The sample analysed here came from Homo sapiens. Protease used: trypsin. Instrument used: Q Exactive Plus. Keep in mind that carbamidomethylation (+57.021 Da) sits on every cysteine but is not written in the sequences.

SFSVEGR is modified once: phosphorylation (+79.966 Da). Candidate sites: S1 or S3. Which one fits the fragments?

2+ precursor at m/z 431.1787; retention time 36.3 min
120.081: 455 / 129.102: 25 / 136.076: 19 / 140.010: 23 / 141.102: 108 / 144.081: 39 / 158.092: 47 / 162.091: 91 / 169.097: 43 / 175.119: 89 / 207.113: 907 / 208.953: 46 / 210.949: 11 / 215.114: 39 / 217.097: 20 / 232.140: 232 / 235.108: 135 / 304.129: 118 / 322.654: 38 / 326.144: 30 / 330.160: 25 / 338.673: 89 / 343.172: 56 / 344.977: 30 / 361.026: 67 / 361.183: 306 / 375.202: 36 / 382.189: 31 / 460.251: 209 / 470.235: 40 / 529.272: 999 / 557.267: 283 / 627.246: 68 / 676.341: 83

The modified residue is S3: SFS[+79.9663]VEGR. Ion(s) b_2 at 235.108 and y_5 at 627.246: match for S3, no match for S1.

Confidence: 0.99
Annotation: 529.272 = y_5-H3PO4, 207.113 = a_2, 120.081 = imm F, 361.183 = y_3, 232.140 = y_2, 460.251 = y_4, 235.108 = b_2, 304.129 = b_3-H3PO4, 175.119 = y_1, 338.673 = y_6-H3PO4 2+, 676.341 = y_6-H3PO4, 627.246 = y_5, 343.172 = y_3-H2O, 158.092 = y_1-NH3, 215.114 = y_2-NH3, 382.189 = parent-H3PO4 2+, 217.097 = b_2-H2O